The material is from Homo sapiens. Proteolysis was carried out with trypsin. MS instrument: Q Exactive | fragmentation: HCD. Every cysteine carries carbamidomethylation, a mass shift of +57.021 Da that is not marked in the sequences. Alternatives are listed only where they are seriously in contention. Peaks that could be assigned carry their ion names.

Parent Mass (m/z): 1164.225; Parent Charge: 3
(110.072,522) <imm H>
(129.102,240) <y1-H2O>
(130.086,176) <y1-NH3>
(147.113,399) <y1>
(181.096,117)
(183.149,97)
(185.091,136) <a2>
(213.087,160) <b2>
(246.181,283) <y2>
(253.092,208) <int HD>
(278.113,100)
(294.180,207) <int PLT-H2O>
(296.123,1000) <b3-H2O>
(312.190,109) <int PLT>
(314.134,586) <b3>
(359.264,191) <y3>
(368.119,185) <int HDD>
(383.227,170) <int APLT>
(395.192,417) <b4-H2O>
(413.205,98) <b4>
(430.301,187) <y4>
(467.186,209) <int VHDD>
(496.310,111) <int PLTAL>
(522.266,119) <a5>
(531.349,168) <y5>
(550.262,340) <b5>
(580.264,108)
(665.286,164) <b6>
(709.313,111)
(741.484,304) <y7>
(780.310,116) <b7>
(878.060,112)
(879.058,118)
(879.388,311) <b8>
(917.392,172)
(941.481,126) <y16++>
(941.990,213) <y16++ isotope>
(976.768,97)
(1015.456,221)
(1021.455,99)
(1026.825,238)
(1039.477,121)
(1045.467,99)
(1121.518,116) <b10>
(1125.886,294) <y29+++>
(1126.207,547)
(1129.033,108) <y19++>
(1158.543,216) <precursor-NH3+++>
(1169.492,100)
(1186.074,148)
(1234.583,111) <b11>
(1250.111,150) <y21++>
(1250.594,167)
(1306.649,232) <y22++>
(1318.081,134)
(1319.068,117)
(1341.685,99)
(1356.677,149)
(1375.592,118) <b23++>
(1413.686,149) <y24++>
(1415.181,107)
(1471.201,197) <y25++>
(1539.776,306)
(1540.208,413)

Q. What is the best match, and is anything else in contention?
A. DPTVHDDVLELEMDELNRHECMAPLTALVK (99%)